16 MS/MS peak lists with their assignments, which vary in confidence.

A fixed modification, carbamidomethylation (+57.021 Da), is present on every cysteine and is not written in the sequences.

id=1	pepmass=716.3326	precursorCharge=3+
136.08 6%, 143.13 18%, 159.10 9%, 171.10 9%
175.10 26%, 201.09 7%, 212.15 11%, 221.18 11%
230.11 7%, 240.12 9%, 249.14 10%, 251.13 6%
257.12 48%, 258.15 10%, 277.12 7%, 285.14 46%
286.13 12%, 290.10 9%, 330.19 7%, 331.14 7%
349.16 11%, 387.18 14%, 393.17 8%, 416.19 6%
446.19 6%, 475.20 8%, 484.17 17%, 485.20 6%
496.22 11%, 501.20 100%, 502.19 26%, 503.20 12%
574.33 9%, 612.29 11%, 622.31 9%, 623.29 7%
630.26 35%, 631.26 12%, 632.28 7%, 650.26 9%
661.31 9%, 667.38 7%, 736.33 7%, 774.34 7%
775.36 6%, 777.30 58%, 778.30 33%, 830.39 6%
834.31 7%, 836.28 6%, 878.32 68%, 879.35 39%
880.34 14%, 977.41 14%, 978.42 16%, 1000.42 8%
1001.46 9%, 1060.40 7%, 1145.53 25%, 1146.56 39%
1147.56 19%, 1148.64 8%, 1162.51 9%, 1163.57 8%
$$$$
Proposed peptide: unassigned

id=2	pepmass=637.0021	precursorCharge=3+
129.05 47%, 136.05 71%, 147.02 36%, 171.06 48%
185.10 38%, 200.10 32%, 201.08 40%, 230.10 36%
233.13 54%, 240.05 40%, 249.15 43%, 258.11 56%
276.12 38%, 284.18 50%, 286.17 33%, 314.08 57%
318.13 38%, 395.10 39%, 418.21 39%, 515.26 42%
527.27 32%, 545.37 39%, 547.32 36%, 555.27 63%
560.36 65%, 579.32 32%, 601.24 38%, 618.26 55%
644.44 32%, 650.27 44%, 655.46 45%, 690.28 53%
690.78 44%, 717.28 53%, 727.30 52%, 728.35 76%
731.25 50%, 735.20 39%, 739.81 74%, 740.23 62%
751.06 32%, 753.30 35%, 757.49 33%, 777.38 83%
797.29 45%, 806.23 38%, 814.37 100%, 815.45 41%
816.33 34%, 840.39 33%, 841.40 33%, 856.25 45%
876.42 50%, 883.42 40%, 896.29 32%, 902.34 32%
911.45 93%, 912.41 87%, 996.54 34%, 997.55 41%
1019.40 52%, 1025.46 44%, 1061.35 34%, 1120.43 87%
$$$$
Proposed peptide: unidentified

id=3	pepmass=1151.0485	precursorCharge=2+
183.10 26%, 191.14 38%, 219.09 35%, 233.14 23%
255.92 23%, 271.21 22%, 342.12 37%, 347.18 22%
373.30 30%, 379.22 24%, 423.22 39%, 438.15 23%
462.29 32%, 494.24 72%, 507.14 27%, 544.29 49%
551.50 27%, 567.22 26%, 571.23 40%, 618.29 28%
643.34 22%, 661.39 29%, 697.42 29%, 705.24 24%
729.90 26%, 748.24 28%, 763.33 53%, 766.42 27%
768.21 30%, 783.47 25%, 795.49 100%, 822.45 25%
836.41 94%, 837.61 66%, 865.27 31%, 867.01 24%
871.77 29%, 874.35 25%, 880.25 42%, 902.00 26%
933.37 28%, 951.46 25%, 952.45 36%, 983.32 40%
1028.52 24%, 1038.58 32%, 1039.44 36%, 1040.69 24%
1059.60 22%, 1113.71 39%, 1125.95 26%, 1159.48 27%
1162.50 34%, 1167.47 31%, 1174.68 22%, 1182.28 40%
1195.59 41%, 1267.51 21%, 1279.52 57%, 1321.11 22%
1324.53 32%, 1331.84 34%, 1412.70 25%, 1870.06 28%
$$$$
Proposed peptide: GETASSAGEVM(ox)AFNGITAETLTK
Confidence: 60%
Explained peaks: {"y4": 462.29, "y7": 763.33, "y9": 933.37, "y13": 1412.70, "b8": 661.39, "b8-18": 643.34}

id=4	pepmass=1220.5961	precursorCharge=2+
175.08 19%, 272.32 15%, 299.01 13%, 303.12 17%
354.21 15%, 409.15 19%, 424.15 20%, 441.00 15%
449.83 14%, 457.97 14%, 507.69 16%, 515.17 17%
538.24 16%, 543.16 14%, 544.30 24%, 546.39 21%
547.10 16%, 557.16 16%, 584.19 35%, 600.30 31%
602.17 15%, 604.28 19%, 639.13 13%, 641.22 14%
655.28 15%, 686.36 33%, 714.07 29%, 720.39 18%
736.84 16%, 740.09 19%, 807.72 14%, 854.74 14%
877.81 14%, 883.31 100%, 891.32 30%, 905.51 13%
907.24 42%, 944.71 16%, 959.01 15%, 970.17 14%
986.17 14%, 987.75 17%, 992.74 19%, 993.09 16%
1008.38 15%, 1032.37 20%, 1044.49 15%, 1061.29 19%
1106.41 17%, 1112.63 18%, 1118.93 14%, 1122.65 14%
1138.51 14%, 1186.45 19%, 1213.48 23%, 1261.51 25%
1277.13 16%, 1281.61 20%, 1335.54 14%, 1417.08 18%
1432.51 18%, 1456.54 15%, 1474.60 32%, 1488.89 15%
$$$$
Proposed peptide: unidentified

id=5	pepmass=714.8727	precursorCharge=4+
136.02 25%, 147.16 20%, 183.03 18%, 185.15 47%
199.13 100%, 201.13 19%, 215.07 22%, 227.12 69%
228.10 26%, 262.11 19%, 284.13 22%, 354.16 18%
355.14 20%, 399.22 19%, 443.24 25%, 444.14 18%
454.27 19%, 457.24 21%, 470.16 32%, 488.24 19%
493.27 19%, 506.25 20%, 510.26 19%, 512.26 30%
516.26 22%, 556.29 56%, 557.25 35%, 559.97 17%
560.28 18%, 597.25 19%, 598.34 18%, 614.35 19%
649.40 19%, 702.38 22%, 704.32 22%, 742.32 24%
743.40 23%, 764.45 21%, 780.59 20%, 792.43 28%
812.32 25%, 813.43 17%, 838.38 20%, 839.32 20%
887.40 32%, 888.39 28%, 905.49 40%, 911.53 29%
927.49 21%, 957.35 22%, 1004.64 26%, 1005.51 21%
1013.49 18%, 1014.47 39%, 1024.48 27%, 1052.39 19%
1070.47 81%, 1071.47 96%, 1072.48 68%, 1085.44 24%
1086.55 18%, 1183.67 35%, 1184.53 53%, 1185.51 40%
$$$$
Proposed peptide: none found

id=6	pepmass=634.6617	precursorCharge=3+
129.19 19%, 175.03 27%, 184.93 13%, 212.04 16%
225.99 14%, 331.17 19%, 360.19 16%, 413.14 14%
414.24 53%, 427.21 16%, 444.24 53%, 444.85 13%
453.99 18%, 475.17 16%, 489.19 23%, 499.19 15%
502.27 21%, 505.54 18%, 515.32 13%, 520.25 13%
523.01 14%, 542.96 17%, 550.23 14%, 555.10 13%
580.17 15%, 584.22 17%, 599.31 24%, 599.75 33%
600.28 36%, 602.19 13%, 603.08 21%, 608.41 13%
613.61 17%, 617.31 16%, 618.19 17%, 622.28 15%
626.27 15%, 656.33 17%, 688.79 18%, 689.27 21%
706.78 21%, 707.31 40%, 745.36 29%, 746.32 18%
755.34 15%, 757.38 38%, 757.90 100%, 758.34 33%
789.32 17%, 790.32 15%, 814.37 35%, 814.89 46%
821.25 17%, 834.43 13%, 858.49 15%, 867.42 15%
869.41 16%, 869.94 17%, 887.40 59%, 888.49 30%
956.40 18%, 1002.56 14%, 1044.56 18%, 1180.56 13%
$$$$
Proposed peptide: KPSPPFTTSTLQQEANR
Confidence: 98%
Explained peaks: {"y1": 175.03, "y3": 360.19, "y4": 489.19, "y5": 617.31, "y6": 745.36, "y7": 858.49, "y16(2+)": 887.40, "b2": 225.99, "b7": 755.34, "b10": 1044.56, "b10(2+)": 523.01, "b13(2+)": 707.31, "y5-18": 599.31, "y5-17": 600.28, "y6 iso1": 746.32}

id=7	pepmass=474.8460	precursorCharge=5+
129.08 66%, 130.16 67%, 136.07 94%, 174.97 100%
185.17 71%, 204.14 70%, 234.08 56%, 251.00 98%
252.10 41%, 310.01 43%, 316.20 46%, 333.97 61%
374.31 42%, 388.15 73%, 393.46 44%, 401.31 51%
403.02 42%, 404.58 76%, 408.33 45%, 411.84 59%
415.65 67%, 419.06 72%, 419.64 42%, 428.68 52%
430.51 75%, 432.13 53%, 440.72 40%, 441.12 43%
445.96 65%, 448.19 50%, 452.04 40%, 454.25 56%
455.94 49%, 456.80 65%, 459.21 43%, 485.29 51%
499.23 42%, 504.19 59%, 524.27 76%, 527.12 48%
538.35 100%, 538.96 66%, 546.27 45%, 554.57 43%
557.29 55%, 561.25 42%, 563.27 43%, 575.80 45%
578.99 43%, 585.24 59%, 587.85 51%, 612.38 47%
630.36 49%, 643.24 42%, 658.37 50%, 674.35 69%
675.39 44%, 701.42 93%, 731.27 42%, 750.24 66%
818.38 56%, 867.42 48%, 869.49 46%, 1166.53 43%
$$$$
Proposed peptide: no confident match

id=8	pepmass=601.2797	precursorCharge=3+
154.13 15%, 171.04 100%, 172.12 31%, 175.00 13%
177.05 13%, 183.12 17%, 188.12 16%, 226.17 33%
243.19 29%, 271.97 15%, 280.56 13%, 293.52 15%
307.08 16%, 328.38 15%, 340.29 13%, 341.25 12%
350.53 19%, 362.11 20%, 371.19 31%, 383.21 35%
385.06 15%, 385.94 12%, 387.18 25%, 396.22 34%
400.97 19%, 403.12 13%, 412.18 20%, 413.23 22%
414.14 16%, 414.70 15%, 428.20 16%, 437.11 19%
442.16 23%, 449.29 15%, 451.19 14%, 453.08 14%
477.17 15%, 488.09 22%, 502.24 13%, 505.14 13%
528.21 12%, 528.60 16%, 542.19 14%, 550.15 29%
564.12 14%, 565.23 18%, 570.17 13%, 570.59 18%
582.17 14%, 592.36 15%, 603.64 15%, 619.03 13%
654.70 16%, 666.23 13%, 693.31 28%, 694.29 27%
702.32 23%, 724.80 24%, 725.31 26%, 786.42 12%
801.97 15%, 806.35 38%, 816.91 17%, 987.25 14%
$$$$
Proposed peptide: unidentified

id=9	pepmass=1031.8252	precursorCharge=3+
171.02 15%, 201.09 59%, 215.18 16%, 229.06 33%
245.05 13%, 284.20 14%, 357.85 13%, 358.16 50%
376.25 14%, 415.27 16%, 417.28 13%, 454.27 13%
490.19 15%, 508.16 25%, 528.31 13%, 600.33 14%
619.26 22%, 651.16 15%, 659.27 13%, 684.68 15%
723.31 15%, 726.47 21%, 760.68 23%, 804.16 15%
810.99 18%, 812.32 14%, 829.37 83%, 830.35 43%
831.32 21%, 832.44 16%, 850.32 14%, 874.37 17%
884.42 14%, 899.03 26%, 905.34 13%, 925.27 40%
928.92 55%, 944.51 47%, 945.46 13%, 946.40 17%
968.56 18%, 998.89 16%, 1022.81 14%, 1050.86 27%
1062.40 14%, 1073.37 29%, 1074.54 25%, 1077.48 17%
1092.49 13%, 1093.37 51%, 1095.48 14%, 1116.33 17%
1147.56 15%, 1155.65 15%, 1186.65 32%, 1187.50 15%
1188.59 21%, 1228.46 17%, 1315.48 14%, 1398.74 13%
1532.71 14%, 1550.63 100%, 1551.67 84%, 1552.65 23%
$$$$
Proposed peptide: not identified

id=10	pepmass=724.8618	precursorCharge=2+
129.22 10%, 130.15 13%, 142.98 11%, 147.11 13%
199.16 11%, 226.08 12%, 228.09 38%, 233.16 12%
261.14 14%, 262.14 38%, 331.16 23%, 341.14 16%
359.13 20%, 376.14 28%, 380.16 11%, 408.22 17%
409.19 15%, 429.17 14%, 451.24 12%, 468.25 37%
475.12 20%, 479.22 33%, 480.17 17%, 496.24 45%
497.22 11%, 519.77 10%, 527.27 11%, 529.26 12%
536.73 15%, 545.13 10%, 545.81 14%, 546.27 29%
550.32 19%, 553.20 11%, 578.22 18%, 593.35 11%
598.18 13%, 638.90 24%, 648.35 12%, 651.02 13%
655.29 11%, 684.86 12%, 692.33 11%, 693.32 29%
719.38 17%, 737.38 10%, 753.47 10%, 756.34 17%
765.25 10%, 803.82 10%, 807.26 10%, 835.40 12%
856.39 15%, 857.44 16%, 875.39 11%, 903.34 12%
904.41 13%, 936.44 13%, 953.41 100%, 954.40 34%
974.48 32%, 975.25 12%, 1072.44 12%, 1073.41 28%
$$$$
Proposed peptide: no confident match

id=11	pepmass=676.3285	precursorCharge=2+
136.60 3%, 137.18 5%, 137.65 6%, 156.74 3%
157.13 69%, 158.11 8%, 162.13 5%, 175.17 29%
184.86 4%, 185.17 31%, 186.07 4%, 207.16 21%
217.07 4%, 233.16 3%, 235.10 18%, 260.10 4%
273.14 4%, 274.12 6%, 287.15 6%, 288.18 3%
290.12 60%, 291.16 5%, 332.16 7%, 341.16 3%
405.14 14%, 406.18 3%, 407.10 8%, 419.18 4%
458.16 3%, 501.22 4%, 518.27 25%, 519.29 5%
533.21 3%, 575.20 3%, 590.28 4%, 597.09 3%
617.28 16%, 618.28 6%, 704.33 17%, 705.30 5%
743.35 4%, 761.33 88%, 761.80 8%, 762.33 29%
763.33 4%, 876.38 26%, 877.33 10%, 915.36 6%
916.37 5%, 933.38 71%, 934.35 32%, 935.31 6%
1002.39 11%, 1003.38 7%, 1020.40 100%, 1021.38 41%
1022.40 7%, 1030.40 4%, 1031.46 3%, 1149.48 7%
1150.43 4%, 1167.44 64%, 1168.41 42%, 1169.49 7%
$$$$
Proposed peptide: no confident match

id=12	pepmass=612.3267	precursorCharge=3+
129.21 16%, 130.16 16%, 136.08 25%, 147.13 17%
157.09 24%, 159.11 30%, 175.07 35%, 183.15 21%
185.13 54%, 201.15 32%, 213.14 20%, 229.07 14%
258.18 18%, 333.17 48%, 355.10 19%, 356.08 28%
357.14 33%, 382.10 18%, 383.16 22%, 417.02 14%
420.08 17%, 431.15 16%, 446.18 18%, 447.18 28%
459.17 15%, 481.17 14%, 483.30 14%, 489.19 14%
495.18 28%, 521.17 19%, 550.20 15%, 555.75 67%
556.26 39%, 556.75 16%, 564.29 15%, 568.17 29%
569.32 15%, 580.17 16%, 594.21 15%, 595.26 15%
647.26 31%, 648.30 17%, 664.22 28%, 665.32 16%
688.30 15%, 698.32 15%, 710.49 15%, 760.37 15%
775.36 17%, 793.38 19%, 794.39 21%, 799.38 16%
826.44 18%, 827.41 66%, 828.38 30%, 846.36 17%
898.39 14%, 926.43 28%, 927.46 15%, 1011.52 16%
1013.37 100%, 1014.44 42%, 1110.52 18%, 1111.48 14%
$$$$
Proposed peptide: unassigned

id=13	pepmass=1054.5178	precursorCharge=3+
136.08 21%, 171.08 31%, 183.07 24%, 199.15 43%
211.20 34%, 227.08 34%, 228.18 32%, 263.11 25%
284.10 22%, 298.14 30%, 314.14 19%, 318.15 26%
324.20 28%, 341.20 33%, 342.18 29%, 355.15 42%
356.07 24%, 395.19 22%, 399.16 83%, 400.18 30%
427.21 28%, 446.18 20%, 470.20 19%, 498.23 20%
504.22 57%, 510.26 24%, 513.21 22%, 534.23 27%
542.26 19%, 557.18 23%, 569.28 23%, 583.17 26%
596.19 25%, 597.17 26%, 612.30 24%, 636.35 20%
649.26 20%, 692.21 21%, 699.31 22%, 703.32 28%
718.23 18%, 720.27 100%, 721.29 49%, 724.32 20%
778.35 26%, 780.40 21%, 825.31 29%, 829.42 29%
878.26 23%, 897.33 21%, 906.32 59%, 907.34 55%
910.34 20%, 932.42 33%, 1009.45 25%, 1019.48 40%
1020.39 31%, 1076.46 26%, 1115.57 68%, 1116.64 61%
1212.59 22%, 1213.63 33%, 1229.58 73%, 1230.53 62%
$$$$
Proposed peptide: LIAEPWDVGEGGYQVGNFPLLWSEWNGK
Confidence: 90%
Explained peaks: {"y3": 318.15, "y4": 504.22, "y6": 720.27, "y7": 906.32, "y8": 1019.48, "y8(2+)": 510.26, "y10": 1229.58, "b2": 227.08, "b3": 298.14, "b4": 427.21, "b7": 825.31, "y6-17": 703.32, "a2": 199.15, "y10-17 or b22-18(2+)": 1212.59, "Y immonium": 136.08, "y6 iso1": 721.29, "y8 iso1": 1020.39, "y10 iso1": 1230.53}

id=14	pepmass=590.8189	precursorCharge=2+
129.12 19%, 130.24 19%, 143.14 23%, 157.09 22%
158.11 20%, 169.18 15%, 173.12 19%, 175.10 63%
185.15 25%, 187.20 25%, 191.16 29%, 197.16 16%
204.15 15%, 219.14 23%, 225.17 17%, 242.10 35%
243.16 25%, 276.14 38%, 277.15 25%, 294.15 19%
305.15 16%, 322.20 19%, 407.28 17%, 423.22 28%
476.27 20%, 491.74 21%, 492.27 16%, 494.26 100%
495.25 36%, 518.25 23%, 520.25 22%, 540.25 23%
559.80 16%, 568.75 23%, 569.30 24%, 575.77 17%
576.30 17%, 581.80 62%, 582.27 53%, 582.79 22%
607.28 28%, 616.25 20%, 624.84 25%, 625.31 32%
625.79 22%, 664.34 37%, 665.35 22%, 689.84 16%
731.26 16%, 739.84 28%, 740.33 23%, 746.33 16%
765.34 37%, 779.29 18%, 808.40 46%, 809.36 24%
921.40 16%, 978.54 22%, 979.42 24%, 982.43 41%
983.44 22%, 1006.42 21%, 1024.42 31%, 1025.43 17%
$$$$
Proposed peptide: none found

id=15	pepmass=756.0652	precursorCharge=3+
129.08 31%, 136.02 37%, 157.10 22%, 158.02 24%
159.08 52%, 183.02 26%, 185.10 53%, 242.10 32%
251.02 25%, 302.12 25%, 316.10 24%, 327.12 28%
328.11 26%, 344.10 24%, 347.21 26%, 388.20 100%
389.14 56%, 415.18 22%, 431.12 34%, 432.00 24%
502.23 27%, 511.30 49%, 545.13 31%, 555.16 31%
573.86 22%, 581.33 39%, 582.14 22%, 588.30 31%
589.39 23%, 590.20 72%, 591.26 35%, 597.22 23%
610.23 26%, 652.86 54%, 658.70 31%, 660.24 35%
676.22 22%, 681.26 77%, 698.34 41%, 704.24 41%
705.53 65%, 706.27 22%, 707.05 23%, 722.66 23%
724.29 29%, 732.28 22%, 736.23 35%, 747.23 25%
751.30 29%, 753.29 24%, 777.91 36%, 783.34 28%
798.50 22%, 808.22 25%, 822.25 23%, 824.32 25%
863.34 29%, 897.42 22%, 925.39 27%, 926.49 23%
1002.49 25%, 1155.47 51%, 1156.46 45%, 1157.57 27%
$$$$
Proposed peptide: no reliable match

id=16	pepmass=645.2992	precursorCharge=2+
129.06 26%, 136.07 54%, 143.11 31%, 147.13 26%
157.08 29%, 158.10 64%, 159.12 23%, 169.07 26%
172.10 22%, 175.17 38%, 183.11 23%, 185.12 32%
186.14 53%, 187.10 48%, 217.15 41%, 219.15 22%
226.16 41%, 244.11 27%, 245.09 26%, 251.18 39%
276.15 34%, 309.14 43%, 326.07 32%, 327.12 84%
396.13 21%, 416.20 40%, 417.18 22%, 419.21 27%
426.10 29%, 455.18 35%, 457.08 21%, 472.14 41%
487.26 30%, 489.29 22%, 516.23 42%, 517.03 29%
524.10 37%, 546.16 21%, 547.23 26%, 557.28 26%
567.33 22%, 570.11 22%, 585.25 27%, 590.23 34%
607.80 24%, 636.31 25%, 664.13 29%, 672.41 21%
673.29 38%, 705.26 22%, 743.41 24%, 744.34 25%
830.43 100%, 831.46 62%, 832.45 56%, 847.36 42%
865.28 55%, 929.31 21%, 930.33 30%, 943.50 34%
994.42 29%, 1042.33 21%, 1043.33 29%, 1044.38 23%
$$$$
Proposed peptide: unknown

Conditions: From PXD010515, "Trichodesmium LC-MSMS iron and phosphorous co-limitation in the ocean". Sample: Trichodesmium erythraeum IMS101. Experimental condition: strain: IMS101. Protein digestion was performed with trypsin. The instrument used was Orbitrap Fusion. Fragment tolerance: 0.5 m/z.